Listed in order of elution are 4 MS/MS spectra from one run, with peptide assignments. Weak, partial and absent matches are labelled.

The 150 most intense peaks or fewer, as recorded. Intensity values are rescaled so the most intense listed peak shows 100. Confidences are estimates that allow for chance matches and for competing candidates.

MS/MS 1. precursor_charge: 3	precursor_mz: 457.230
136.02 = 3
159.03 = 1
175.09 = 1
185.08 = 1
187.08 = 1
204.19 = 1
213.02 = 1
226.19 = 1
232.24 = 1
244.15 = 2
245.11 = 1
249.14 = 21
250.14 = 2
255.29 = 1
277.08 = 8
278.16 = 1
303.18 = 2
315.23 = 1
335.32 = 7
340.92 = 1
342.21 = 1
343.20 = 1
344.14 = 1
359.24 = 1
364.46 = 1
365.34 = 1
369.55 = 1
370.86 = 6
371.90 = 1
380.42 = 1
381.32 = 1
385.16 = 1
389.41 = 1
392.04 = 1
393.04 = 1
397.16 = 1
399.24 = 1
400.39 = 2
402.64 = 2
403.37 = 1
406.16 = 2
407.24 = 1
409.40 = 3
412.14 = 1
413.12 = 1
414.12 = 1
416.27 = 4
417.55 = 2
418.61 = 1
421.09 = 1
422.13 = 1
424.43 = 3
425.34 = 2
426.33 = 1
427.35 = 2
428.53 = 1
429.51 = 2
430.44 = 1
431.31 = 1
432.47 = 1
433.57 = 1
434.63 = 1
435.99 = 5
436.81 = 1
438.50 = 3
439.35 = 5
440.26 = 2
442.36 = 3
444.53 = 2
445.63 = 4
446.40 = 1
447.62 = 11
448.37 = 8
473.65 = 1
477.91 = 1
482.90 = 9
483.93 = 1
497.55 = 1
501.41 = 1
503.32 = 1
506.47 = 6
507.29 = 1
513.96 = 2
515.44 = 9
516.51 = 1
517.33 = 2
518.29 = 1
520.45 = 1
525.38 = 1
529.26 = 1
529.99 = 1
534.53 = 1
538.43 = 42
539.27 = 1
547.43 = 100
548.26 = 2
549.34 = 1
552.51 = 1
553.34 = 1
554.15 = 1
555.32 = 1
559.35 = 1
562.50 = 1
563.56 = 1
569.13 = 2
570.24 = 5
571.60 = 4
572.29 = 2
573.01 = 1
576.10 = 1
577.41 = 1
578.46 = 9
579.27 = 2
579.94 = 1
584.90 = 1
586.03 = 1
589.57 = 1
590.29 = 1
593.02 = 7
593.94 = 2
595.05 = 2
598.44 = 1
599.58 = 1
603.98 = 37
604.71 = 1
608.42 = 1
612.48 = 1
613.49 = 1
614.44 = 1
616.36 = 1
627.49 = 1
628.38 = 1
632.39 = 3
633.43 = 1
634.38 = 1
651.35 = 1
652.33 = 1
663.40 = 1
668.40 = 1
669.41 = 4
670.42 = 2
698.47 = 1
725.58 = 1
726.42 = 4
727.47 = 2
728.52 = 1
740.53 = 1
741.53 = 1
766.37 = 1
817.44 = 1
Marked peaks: y2 +QR at 303.18, y3 +L at 416.27, y4 +T at 517.33, y5 +D at 632.39, y7++ +GK at 409.40, y8++ +M(+15.99) at 482.90, y9++ +E at 547.43, y10++ +L at 603.98, b2 +YL at 277.08, y9-H2O++ at 538.43, a2 at 249.14, y4 isotope at 518.29, y5 isotope at 633.43
Peptide call: YLEM(+15.99)GKDTLQR
Match confidence: medium, 80%
Close rivals: YLQ(+0.98)M(+15.99)GKDTLQR, very low, 10%

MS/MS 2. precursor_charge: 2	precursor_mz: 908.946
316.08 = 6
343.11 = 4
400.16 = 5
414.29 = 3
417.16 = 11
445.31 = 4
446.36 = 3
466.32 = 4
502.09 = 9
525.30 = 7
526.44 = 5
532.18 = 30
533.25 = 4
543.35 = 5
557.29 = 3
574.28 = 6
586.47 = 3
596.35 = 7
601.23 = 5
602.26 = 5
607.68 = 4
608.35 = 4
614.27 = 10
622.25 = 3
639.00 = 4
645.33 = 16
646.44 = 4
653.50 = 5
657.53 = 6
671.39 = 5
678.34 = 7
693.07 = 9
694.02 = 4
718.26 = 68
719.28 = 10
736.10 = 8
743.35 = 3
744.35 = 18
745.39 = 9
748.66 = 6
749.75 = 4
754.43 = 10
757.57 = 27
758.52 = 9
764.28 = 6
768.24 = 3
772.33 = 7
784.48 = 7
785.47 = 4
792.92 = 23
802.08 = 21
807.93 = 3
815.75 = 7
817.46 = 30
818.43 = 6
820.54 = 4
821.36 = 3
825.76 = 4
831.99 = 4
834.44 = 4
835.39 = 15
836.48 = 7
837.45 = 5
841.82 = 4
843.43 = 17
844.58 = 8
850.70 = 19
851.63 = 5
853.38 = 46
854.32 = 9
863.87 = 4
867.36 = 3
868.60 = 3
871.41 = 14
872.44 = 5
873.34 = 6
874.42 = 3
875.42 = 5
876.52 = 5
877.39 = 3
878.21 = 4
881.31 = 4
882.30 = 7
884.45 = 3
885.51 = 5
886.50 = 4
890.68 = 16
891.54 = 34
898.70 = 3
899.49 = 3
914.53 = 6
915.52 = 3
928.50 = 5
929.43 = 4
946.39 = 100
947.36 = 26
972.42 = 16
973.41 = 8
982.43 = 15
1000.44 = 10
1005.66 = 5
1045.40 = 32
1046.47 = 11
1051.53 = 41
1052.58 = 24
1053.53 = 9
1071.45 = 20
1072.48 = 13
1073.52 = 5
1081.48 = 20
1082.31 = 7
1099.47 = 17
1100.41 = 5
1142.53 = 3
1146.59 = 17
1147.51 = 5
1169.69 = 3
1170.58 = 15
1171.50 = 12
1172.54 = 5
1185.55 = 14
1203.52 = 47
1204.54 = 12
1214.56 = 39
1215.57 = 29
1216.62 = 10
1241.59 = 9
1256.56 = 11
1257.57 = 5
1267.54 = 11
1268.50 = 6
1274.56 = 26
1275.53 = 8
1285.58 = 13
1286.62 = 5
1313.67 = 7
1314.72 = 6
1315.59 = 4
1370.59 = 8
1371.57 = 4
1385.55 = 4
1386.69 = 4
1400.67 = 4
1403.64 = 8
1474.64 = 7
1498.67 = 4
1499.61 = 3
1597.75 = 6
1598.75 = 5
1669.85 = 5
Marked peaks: y4 at 445.31, y5 +E at 574.28, y6 +A at 645.33, y7 +V at 744.35, y8 +V at 843.43, y9 +A at 914.53, y10 +H at 1051.53, y11 +Y at 1214.56, y12 +V at 1313.67, y13++ +A at 693.07, y14++ +E at 757.57, b5 at 502.09, b6 +V at 601.23, b7 +Y at 764.28, b9 +HA at 972.42, b10 +V at 1071.45, b11 +V at 1170.58, b12 +A at 1241.59, b13 +E at 1370.59, b14 +Q at 1498.67, b15 +V at 1597.75, a8 at 873.34, a11 at 1142.53, y6 isotope at 646.44, y7 isotope at 745.39, y8 isotope at 844.58, y9 isotope at 915.52, b9 isotope at 973.41, y10 isotope at 1052.58, b10 isotope at 1072.48, b11 isotope at 1171.50, y11 isotope at 1215.57, y12 isotope at 1314.72, b13 isotope at 1371.57, b14 isotope at 1499.61, b15 isotope at 1598.75
Peptide call: DADEAVYHAVVAEQVAK at M+2
Match confidence: fairly high, 90%

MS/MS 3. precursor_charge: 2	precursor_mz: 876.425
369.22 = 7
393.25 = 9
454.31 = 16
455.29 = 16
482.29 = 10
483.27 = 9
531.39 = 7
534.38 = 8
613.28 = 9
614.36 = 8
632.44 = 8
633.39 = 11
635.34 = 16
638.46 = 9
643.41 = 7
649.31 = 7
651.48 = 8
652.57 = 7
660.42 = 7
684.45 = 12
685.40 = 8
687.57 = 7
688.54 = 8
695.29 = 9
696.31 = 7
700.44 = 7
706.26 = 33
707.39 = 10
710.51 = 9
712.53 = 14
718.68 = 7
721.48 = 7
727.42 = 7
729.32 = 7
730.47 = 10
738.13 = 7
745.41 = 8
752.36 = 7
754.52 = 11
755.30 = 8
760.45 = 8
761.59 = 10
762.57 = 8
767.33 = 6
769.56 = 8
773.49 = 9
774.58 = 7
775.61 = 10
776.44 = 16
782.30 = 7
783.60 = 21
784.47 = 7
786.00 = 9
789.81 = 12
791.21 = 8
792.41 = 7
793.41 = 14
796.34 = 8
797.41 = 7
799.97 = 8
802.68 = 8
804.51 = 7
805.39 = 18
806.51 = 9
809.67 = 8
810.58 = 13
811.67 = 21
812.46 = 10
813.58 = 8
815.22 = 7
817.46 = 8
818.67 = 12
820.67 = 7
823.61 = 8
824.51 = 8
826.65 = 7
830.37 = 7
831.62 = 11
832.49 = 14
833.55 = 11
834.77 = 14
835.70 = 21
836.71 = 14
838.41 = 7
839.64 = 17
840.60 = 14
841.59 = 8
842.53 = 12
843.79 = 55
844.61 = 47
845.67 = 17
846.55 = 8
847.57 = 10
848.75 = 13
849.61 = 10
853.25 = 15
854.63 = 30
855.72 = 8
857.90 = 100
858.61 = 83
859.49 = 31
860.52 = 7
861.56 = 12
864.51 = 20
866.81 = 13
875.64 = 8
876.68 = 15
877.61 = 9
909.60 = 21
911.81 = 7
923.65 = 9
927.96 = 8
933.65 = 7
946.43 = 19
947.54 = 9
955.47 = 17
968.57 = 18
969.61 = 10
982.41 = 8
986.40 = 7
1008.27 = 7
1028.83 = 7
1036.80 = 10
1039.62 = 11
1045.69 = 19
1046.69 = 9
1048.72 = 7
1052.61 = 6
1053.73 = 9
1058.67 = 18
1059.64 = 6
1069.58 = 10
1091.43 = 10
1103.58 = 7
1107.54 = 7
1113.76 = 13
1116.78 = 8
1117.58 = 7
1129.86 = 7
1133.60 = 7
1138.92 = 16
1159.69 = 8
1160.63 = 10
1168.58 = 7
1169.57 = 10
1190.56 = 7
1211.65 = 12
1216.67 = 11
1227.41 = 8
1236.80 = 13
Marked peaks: y4 at 534.38, y5 +T at 635.34, y6 +A at 706.26, y7 +V at 805.39, y8 +Y at 968.57, y9 +A at 1039.62, y10 +E at 1168.58, b5 at 454.31, b7 +EE at 712.53, b8 +A at 783.60, b9 +Y at 946.43, b10 +V at 1045.69, b11 +A at 1116.78, a7 at 684.45, y6 isotope at 707.39, b8 isotope at 784.47, y7 isotope at 806.51, b9 isotope at 947.54, y8 isotope at 969.61, b10 isotope at 1046.69
Peptide call: VAAVLEEAYVATDDER at M+1
Match confidence: medium, 70%

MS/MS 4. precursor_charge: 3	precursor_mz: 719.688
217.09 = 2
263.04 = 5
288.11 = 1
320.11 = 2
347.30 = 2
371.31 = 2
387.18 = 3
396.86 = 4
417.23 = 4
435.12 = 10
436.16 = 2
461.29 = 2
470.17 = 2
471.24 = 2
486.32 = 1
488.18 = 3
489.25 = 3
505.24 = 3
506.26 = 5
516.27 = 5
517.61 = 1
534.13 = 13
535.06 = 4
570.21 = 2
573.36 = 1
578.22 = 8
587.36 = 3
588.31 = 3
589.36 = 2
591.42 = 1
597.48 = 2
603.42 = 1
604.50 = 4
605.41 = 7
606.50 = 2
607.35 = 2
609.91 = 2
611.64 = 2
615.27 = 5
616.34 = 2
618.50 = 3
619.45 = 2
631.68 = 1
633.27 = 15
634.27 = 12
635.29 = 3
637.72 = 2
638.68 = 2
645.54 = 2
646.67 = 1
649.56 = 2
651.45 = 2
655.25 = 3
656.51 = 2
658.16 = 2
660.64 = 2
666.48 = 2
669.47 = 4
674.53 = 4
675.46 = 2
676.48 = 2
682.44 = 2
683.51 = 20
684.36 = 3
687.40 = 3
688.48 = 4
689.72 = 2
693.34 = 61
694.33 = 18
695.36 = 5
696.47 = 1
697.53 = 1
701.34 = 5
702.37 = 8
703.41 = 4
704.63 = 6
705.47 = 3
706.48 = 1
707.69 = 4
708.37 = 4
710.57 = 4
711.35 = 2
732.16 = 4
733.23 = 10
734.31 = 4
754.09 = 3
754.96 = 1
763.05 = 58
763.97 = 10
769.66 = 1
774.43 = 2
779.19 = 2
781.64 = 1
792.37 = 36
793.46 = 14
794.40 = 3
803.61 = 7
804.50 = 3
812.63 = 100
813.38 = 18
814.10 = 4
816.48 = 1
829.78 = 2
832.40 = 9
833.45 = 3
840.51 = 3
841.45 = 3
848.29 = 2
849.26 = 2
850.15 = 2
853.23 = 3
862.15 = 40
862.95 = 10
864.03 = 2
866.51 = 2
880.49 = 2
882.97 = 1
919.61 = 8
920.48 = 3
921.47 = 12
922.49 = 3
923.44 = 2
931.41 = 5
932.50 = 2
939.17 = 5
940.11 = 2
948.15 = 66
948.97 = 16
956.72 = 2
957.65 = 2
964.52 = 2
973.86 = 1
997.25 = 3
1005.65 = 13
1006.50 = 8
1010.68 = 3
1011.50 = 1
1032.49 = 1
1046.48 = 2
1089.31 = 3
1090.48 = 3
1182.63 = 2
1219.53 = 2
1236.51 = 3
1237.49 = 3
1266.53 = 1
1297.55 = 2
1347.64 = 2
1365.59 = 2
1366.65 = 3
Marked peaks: y5 at 578.22, y6 +N(+0.98) at 693.34, y7 +V at 792.37, y8 +E at 921.47, y12 at 1297.55, y14++ +VK at 763.05, y15++ +V at 812.63, y16++ +V at 862.15, y17++ +D at 919.61, y18++ +G at 948.15, y19++ +D at 1005.65, b2 +FD at 263.04, b3 +G at 320.11, b4 +D at 435.12, b5 +V at 534.13, b6 +V at 633.27, b12 at 1236.51, b13 +E at 1365.59, b13++ at 683.51, b14++ +V at 733.23, b6-H2O at 615.27, a8 at 832.40, b4 isotope at 436.16, b5 isotope at 535.06, b6-H2O isotope at 616.34, y6 isotope at 694.33, y7 isotope at 793.46, y8 isotope at 922.49, b12 isotope at 1237.49
Peptide call: FDGDVVVKDGGFEVN(+0.98)GQFVK
Match confidence: fairly high, 95%

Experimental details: Proteins were cut into peptides with trypsin. Acquisition details: instrument LTQ Orbitrap Velos, fragmentation CID. The fragment scans are low resolution (about ±0.5 m/z).